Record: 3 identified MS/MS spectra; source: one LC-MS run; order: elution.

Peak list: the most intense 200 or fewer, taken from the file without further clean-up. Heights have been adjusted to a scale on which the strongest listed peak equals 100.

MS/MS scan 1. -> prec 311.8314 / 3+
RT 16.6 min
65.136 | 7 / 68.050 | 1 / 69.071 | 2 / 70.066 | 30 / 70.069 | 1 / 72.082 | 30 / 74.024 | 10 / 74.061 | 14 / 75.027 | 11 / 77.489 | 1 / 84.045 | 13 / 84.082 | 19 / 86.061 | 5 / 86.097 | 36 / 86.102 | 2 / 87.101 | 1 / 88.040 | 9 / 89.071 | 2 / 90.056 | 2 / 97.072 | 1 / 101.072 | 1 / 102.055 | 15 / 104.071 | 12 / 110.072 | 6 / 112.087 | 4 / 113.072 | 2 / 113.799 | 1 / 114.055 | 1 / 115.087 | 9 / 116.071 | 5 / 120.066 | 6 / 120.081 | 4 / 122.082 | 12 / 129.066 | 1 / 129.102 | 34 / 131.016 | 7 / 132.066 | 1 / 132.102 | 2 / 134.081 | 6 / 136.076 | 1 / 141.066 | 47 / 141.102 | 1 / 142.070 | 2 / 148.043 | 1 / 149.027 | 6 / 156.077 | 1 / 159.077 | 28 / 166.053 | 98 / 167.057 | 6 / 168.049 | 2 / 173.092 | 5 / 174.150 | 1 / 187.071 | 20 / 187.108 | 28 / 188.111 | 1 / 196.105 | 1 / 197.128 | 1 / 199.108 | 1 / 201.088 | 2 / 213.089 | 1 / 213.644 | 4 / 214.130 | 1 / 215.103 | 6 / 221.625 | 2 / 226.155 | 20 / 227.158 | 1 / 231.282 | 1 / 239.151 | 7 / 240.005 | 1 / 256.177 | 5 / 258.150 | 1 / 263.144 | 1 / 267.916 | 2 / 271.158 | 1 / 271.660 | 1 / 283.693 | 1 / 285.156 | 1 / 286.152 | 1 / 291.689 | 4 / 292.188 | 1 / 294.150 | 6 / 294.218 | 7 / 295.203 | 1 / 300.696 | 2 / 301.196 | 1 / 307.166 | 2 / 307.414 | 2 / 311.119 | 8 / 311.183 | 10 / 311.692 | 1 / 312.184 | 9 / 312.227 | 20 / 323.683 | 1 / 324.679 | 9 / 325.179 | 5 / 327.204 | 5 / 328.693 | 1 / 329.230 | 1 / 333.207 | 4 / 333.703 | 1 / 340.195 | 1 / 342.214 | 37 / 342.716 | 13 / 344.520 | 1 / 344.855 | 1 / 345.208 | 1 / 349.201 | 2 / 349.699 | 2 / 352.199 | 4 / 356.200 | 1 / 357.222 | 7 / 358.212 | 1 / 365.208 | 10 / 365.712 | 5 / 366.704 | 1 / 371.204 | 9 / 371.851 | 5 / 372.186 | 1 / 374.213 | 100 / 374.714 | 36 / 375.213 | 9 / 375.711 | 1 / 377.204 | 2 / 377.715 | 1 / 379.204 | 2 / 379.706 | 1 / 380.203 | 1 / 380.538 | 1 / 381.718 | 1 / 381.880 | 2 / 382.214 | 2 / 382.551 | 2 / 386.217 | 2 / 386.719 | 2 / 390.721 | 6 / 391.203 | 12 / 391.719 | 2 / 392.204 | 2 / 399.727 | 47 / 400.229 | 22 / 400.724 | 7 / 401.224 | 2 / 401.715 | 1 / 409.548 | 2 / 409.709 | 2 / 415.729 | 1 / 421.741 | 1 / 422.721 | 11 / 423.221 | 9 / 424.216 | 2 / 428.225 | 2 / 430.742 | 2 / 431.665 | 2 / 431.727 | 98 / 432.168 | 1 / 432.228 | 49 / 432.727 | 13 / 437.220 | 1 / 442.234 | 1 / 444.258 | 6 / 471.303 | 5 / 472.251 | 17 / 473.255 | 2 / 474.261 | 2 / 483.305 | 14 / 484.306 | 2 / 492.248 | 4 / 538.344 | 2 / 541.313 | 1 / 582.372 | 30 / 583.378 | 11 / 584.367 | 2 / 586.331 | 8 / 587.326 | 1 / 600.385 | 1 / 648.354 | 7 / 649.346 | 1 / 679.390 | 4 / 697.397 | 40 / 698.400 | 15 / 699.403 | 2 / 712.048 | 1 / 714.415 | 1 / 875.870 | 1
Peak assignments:
m/z 166.053: y(1) +M(+15.99)
m/z 294.150: y(2) +K
m/z 391.203: y(3) +P
m/z 196.105: y(3) 2+
m/z 492.248: y(4) +T
m/z 648.354: y(5) +R
m/z 324.679: y(5) 2+
m/z 374.213: y(6) 2+ +V
m/z 431.727: y(7) 2+ +D
m/z 187.071: b(2) +AD
m/z 221.625: b(4) 2+ +VR
m/z 102.055: y(1)-CH4SO
m/z 148.043: y(1)-H2O
m/z 327.204: y(3)-CH4SO
m/z 342.214: y(6)-CH4SO 2+
m/z 365.208: y(6)-H2O 2+
m/z 399.727: y(7)-CH4SO 2+
m/z 422.721: y(7)-H2O 2+
m/z 263.144: b(5)-H2O 2+
m/z 159.077: a(2)
m/z 357.222: internal-VRT
m/z 371.204: internal-DVR
m/z 472.251: internal-DVRT
m/z 483.305: internal-RTPK
m/z 70.066: imm(P)
m/z 72.082: imm(V)
m/z 74.061: imm(T)
m/z 84.082: imm(K-NH3)
m/z 88.040: imm(D)
m/z 112.087: imm(R-NH3)
m/z 167.057: y(1) 13C
m/z 325.179: y(5) 2+ 13C
m/z 342.716: y(6)-CH4SO 2+ 13C
m/z 365.712: y(6)-H2O 2+ 13C
m/z 374.714: y(6) 2+ 13C
m/z 375.213: y(6) 2+ 13C2
m/z 392.204: y(3) 13C
m/z 400.229: y(7)-CH4SO 2+ 13C
m/z 423.221: y(7)-H2O 2+ 13C
m/z 432.228: y(7) 2+ 13C
m/z 432.727: y(7) 2+ 13C2
m/z 473.255: internal-DVRT 13C
m/z 484.306: internal-RTPK 13C
Call: ADVRTPKM(+15.99), 99%
Modifications: oxidation on M8
Mass error: -2.8 ppm
Measured neutral mass: 932.472 Da

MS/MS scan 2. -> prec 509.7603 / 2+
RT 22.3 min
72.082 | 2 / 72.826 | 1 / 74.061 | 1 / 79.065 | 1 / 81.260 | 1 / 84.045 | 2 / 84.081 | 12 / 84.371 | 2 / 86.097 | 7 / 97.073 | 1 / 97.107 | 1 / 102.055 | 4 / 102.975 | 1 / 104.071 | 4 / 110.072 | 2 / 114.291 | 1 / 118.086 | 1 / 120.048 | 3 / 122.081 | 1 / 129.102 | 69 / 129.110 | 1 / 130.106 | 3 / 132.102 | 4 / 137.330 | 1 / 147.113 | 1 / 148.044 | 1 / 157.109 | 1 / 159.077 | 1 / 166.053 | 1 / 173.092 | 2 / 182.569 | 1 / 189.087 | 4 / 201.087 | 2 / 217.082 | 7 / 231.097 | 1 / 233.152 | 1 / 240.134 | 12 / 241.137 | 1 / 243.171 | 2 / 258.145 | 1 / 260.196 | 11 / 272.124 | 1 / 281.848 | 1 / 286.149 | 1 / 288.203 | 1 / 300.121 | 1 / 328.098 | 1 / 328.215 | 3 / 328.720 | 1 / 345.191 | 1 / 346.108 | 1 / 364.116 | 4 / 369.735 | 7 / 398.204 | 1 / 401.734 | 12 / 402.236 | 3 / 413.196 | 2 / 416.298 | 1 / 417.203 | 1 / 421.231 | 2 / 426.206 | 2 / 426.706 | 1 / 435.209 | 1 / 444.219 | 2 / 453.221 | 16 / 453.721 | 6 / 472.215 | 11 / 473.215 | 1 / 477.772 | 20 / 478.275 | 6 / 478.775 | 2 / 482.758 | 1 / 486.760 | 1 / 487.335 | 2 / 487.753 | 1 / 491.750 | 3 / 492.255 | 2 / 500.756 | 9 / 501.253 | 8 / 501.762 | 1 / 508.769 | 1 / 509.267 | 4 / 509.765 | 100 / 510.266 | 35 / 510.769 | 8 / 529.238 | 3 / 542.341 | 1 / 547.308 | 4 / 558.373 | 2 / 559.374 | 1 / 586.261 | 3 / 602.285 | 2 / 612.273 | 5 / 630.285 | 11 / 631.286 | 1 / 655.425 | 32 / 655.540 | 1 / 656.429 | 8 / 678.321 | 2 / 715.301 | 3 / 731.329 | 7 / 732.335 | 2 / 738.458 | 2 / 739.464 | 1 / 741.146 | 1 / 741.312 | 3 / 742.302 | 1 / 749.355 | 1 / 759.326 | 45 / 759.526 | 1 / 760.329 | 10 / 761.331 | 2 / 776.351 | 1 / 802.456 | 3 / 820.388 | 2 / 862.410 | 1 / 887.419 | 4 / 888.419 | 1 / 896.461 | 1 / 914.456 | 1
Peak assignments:
m/z 132.102: y(1) +L
m/z 260.196: y(2) +K
m/z 547.308: y(5) +GTE
m/z 862.410: y(8) +EAD
m/z 286.149: b(2) +RE
m/z 472.215: b(4) +AD
m/z 529.238: b(5) +G
m/z 630.285: b(6) +T
m/z 759.326: b(7) +E
m/z 887.419: b(8) +K
m/z 444.219: b(8) 2+
m/z 243.171: y(2)-NH3
m/z 612.273: b(6)-H2O
m/z 741.312: b(7)-H2O
m/z 742.302: b(7)-NH3
m/z 435.209: b(8)-H2O 2+
m/z 602.285: a(6)
m/z 731.329: a(7)
m/z 500.756: prec-H2O 2+
m/z 509.765: prec 2+
m/z 74.061: imm(T)
m/z 84.045: imm(E-H2O)
m/z 84.081: imm(K-NH3)
m/z 86.097: imm(L/I)
m/z 102.055: imm(E)
m/z 473.215: b(4) 13C
m/z 501.253: prec-H2O 2+ 13C
m/z 510.266: prec 2+ 13C
m/z 510.769: prec 2+ 13C2
m/z 631.286: b(6) 13C
m/z 732.335: a(7) 13C
m/z 760.329: b(7) 13C
m/z 761.331: b(7) 13C2
m/z 888.419: b(8) 13C
Call: READGTEKL, 99%
Modifications: none
Mass error: -3.0 ppm
Measured neutral mass: 1017.506 Da
Probably co-isolated: SEM(+15.99)PAAKRL, 2+, precursor 509.77. Ions: b(2) 217.082, y(2) 288.203, b(3) 364.116, y(3) 416.298, y(4) 487.335, y(5) 558.373, y(6) 655.425, y(7) 802.456

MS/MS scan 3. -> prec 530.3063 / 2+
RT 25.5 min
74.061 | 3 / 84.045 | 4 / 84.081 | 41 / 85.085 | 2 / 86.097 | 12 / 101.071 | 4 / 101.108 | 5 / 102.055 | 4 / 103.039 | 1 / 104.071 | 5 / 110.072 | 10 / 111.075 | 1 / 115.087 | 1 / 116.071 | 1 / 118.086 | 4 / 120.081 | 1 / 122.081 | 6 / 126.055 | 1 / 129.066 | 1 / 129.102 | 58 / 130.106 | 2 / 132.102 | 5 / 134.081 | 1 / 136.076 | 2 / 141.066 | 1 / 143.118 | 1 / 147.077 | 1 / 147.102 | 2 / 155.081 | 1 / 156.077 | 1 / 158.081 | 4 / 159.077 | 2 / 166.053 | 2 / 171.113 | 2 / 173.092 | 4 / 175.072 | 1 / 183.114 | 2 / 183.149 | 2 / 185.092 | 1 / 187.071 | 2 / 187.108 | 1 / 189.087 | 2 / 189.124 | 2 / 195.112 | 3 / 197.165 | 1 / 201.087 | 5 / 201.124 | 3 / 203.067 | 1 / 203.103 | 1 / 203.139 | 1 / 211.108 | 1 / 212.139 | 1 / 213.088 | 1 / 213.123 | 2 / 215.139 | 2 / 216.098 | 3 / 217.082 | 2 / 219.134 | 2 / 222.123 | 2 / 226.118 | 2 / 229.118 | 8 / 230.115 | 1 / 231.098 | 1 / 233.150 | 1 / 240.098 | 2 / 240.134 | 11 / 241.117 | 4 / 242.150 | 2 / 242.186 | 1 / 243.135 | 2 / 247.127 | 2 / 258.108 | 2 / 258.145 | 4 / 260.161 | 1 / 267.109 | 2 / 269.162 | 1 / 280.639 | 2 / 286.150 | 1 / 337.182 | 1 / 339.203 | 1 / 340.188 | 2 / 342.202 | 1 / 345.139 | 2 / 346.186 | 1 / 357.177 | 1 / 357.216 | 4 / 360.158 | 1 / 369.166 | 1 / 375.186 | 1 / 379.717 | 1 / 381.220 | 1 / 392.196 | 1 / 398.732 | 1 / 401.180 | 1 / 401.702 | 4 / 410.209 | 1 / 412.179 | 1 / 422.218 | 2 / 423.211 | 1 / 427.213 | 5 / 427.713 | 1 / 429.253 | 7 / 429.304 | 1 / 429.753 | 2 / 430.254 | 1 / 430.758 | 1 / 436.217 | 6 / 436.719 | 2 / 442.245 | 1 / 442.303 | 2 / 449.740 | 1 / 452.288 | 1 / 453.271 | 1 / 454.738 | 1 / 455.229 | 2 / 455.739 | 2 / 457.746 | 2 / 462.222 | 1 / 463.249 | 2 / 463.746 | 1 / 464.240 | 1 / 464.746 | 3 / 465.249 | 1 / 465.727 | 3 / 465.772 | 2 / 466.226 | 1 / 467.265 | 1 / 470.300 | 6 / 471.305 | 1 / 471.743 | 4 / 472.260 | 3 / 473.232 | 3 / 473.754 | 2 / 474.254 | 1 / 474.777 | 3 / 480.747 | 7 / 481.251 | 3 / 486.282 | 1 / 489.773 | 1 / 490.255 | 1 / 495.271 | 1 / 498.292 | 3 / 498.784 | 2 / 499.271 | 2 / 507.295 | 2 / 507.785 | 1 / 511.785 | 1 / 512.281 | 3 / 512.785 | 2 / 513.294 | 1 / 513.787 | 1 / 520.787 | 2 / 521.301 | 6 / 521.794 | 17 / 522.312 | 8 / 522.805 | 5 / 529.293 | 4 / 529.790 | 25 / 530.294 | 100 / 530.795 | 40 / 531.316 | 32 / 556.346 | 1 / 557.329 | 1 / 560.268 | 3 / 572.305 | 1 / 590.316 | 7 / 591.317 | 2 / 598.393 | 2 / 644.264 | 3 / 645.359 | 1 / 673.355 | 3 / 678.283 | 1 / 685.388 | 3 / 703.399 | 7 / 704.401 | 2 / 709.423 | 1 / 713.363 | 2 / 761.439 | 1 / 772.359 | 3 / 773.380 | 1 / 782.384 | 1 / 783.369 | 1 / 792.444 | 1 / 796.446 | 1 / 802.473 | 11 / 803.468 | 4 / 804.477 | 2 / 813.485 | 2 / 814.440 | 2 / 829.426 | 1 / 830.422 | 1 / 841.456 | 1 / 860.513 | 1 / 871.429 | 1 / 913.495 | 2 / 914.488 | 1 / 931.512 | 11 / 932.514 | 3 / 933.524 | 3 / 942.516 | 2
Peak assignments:
m/z 118.086: y(1) +V
m/z 247.127: y(2) +E
m/z 375.186: y(3) +Q
m/z 462.222: y(4) +S
m/z 590.316: y(5) +K
m/z 703.399: y(6) +I
m/z 802.473: y(7) +V
m/z 931.512: y(8) +E
m/z 258.145: b(2) +KE
m/z 357.216: b(3) +V
m/z 470.300: b(4) +I
m/z 598.393: b(5) +K
m/z 813.485: b(7) +SQ
m/z 942.516: b(8) +E
m/z 229.118: y(2)-H2O
m/z 357.177: y(3)-H2O
m/z 572.305: y(5)-H2O
m/z 685.388: y(6)-H2O
m/z 913.495: y(8)-H2O
m/z 457.746: y(8)-NH3 2+
m/z 240.134: b(2)-H2O
m/z 241.117: b(2)-NH3
m/z 339.203: b(3)-H2O
m/z 340.188: b(3)-NH3
m/z 452.288: b(4)-H2O
m/z 453.271: b(4)-NH3
m/z 398.732: b(7)-NH3 2+
m/z 463.249: b(8)-NH3 2+
m/z 101.108: a(1)
m/z 442.303: a(4)
m/z 521.301: prec-H2O 2+
m/z 521.794: prec-NH3 2+
m/z 342.202: internal-EVI
m/z 345.139: internal-SQE
m/z 84.045: imm(E-H2O)
m/z 84.081: imm(K-NH3)
m/z 86.097: imm(L/I)
m/z 101.071: imm(Q)
m/z 102.055: imm(E)
m/z 85.085: imm(K-NH3) 13C
m/z 463.746: b(8)-NH3 2+ 13C
m/z 471.305: b(4) 13C
m/z 591.317: y(5) 13C
m/z 704.401: y(6) 13C
m/z 932.514: y(8) 13C
m/z 933.524: y(8) 13C2
Call: KEVIKSQEV, 99%
Modifications: none
Mass error: +0.8 ppm
Measured neutral mass: 1058.598 Da

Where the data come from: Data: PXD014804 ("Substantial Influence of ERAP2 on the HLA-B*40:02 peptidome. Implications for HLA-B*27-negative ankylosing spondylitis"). Biological source: Homo sapiens. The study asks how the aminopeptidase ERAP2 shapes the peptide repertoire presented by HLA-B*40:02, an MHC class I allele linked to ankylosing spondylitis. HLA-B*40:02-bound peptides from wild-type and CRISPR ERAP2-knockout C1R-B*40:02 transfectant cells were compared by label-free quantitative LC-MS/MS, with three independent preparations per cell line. No protease was added before measurement. Fragmentation by HCD; spectra measured on Q Exactive.